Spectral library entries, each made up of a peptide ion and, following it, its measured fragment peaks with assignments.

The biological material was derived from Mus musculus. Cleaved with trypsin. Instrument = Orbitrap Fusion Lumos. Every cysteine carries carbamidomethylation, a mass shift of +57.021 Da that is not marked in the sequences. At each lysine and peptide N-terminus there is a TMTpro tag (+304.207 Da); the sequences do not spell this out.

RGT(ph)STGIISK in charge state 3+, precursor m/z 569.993
230.170 10
287.194 3
305.214 10 tag ion
353.157 4
381.229 8
388.288 7
451.320 25 y1
536.825 3 b8-H3PO4++
538.352 48 y2
548.372 6
591.390 6
601.374 50 b3-H3PO4
651.435 27 y3
688.406 8 b4-H3PO4
699.350 7 b3
764.520 4 y4
821.541 9 y5
829.447 6
846.474 16 b6-H3PO4
864.485 5
869.418 5 b5-H2O
926.441 5 b6-H2O
931.563 23
944.451 5 b6
949.574 10
959.557 16 b7-H3PO4
977.568 8
1009.620 7 y7
1029.540 19 a7
1044.645 7
1057.535 12 b7
1072.641 4 b8-H3PO4
1090.652 4
1159.674 6 b9-H3PO4
1177.685 8
1280.721 10
1291.712 4
1293.730 9
1297.737 4
1298.744 10
1305.779 5
1320.724 3
1327.743 5
1362.802 3
1380.822 8
1408.833 5
1418.838 8
1423.841 3
1435.847 27
1453.864 100
1455.773 5
1471.875 39
1480.858 5
1531.817 3
1549.836 7
1552.844 7
1565.962 7
1573.966 4
1579.976 3
1591.976 12
1609.986 59
1627.997 32
1671.943 4
1707.966 13 prec
Probability correct: 0.95

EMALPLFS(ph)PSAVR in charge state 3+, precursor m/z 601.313
110.071 5
120.081 12 immonium F
123.080 5
167.081 3
169.086 3
175.119 10 y1
179.106 2
183.149 29 internal LP-CO
211.144 12 internal LP
230.170 3
274.187 3 y2
299.669 3 y6-H3PO4++
300.159 15
305.214 4 tag ion
310.937 2
328.191 13
345.224 4 y3
404.283 2
406.262 3 a1
427.234 5
432.255 8 y4
434.257 29 b1
449.236 3
451.320 8
458.308 3
478.271 5 y9-H3PO4++
512.283 2 y5-NH3
527.260 7 y9++
529.309 46 y5
537.302 6 a2
564.294 3
565.297 52 b2
571.288 3
581.304 3
598.330 16 y6-H3PO4
608.339 17 a3
618.378 12
626.325 8
635.332 7
636.334 100 b3
644.371 4
696.308 3 y6
721.423 9 a4
728.373 3
731.461 9
745.398 74 y7-H3PO4
748.415 2
749.418 51 b4
759.399 3
763.410 4
835.435 3
840.472 2
843.374 4 y7
844.545 2
858.482 23 y8-H3PO4
876.492 3
886.476 3
887.458 2
937.521 2
938.509 3
955.534 59 y9-H3PO4
958.493 5
973.545 8
1053.511 4 y9
Probability correct: 0.99